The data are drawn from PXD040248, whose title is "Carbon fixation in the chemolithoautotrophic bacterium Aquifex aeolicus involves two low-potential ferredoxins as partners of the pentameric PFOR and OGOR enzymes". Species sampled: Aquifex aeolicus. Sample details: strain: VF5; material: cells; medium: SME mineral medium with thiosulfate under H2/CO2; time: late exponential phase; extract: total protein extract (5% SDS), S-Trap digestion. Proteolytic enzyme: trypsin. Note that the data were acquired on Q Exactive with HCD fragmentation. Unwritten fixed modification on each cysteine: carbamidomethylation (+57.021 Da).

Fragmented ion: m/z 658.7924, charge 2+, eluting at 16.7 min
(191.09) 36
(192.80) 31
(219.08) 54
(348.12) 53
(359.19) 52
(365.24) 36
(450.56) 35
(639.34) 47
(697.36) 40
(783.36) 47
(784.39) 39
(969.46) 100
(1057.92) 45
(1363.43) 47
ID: M[Oxidation]AESVTEGHPDK
Estimated confidence: good, 90%
Runners-up: none close
Modified residues: oxidation on M1; Elemental formula: C53H85N15O22S; Monoisotopic mass: 1315.5714 Da; Mass error: -0.9 ppm; Share of listed intensity explained: 52%; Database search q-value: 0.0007; Organism: Aquifex aeolicus; Neutral mass: 1315.570 Da; Residues whose order the peaks leave open: M1-A2, S4-V5, T6-H9, P10-K12
Labelled peaks: a2 at 191.09; b2 at 219.08; b3 at 348.12; y3 at 359.19; y7 at 783.36; y9 at 969.46